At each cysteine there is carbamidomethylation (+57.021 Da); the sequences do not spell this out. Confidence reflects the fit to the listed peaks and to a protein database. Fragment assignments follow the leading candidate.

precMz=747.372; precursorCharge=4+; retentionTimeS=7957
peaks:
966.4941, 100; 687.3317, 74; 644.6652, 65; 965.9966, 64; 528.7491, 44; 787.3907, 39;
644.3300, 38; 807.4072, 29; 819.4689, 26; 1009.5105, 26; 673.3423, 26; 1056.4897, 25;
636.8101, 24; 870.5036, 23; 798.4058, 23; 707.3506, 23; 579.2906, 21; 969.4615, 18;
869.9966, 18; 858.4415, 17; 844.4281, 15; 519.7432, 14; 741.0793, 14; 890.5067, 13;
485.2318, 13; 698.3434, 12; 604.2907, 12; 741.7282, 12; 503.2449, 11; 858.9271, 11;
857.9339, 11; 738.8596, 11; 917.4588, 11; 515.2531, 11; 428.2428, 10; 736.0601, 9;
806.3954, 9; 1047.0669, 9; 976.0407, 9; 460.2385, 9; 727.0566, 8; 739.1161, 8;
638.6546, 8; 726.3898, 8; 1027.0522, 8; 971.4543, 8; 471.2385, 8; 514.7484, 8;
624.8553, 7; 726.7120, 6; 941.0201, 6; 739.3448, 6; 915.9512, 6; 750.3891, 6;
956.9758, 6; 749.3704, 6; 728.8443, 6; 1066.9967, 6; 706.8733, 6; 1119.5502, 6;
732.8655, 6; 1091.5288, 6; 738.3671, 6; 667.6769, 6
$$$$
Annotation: 428.2428 [y8^2], 471.2385 [b4-NH3], 485.2318 [b9^2], 519.7432 [b10-H2O^2], 528.7491 [b10^2], 579.2906 [y11^2], 636.8101 [y12^2], 644.3300 [y18^3], 644.6652 [y18^3 isotope], 673.3423 [y19^3], 687.3317 [y13^2], 698.3434 [b13-H2O^2], 707.3506 [b13^2], 749.3704 [b7], 787.3907 [y15^2], 798.4058 [b15-H2O^2], 806.3954 [b8], 807.4072 [b15^2], 857.9339 [b16^2], 858.4415 [b16^2 isotope], 917.4588 [y17^2], 956.9758 [y18-H2O^2], 965.9966 [y18^2], 966.4941 [y18^2 isotope], 969.4615 [b9], 1009.5105 [y19^2], 1056.4897 [b10], 1119.5502 [y21^2]
Candidates, best first: {"RMLSGGFGYSPFLSITDGNMPATRPASR": 0.90}
Mods: none
Elemental formula: C130H204N38O39S2
Theoretical neutral mass: 2985.4589 Da
Explained intensity: 69%
Bonds covered: 10 of 27
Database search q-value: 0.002
Protein match: Myeloid leukemia factor 2 (Mlf2, Q99KX1)
Protein's organism: Mus musculus
Cleavage: one end was not made by the enzyme

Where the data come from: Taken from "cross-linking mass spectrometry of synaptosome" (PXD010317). The sample is from Mus musculus. Sample conditions: run type: fraction series; strain: C57BL/6; material: hippocampus; extract: synaptosome fraction; treatment: DSSO cross-linking; fraction: SCX fraction 19. For digestion, trypsin was used. These are CID spectra acquired on LTQ Orbitrap Elite.